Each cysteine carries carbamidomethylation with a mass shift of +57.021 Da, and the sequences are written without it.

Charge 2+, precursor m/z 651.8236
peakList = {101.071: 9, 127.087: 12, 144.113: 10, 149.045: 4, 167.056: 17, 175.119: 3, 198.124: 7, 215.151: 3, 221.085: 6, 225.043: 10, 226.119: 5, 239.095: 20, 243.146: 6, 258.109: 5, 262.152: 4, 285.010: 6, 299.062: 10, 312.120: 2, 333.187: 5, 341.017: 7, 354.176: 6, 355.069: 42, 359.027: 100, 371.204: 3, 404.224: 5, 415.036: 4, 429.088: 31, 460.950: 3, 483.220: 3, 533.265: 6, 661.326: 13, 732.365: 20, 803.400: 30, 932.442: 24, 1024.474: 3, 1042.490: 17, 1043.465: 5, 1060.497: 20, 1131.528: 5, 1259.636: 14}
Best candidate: K(carb)AQEAAQEAASR
Conf.: 0.65
Lower-ranked matches: (carb)-KAQEAAQEAASR 0.25
Measured neutral mass: 1301.633 Da
Labelled peaks (top candidate): {"803.400": "y8", "932.442": "y9", "732.365": "y7", "1060.497": "y10", "1042.490": "y10-H2O", "661.326": "y6", "144.113": "a1", "101.071": "imm Q", "354.176": "b3-NH3", "243.146": "b2", "533.265": "y5", "404.224": "y4", "1043.465": "y10-NH3", "226.119": "b2-NH3", "333.187": "y3", "1131.528": "y11", "262.152": "y2", "175.119": "y1", "483.220": "b4-NH3", "1024.474": "b10-NH3", "371.204": "b3", "215.151": "a2"}

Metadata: Species sampled: Pseudomonas aeruginosa BWHPSA046. Target proteins of the cyclophostin/cyclipostin analog inhibitor probe CyC32yne were captured from a total lysate of Pseudomonas aeruginosa PAO1 by click-chemistry activity-based protein profiling. Probe-treated lysate was compared with a DMSO control lysate by label-free proteomics. Digestion enzyme: trypsin. Measured on Q Exactive Plus. Peaks come from MaxQuant's processed lists, in which most multiply charged fragments are given as 1+.